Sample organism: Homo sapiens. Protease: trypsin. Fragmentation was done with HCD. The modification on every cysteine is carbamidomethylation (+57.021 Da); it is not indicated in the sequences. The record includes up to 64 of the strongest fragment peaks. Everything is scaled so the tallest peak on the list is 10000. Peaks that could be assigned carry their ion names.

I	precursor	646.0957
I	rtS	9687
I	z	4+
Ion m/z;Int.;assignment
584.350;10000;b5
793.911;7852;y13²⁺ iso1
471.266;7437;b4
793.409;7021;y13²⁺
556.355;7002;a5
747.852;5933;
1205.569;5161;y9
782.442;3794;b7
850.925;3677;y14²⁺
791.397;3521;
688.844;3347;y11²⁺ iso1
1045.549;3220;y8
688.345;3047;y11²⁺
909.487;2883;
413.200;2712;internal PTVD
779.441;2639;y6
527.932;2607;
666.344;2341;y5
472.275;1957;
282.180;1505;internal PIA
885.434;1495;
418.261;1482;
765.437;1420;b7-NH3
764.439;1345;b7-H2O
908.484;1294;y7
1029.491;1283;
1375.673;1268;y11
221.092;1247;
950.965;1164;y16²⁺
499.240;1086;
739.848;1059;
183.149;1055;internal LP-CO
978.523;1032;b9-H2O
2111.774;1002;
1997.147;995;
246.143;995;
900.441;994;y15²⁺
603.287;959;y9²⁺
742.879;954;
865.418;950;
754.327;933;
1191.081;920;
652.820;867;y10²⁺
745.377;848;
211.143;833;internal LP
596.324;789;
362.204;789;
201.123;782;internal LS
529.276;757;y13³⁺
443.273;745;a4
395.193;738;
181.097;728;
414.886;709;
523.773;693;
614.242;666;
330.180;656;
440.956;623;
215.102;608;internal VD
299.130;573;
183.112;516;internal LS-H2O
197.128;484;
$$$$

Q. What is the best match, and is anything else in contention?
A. RLSNLPTVDPIAVCHELYNTIR
Match probability: 99%

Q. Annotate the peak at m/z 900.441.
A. The ion observed at m/z 900.441 is y15²⁺. It represents the last 15 residues (VDPIAVCHELYNTIR), charge 2+.

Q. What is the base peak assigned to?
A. The peak at m/z 584.350 is assigned to b5, which represents the first 5 residues (RLSNL), charge 1+.

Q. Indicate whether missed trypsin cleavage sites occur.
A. 1 missed: after R1.